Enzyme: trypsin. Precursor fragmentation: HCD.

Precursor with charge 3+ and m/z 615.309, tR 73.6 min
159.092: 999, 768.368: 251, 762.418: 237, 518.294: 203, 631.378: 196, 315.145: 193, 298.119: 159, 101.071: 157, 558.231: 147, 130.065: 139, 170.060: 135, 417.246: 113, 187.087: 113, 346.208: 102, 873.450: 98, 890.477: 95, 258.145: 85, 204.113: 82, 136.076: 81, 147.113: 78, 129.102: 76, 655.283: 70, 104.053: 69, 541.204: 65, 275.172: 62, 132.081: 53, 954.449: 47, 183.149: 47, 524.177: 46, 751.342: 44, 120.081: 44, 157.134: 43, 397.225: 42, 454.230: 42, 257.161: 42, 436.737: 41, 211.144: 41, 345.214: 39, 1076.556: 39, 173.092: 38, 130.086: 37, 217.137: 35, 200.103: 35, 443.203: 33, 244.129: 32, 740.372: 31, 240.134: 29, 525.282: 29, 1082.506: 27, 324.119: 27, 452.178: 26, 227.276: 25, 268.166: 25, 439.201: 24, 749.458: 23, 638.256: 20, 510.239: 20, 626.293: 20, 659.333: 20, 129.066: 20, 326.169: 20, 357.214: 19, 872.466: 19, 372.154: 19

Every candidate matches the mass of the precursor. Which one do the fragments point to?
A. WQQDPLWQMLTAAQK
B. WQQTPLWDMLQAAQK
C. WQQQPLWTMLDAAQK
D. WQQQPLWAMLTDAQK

It is A, WQQDPLWQMLTAAQK. Ion types: b and y; matched: 16 for A, 6 for B, 6 for C and 5 for D.

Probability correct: 0.99
Annotated peaks: Imm-W (159.092) | b6 (768.368) | y7 (762.418) | y5 (518.294) | y6 (631.378) | b2 (315.145) | b2-NH3 (298.119) | Imm-Q (101.071) | b4 (558.231) | y4 (417.246) | y3 (346.208) | y8-NH3 (873.450) | y8 (890.477) | y2-NH3 (258.145) | y1 (147.113) | y1-H2O (129.102) | b5 (655.283) | Imm-M (104.053) | b4-NH3 (541.204) | y2 (275.172) | b7 (954.449) | PL-CO internal (183.149) | b6-NH3 (751.342) | PLW internal (397.225) | QDPL internal (454.230) | y2-H2O (257.161) | y8-H2O^2 (436.737) | PL internal (211.144) | y9 (1076.556) | TA internal (173.092) | y1-NH3 (130.086) | AQ internal (200.103) | b3 (443.203) | TAA internal (244.129) | a6 (740.372) | PLWQ internal (525.282) | b8 (1082.506) | b5-NH3 (638.256) | DPL internal (326.169) | LTAA internal (357.214) | y8-H2O (872.466) | QQD internal (372.154)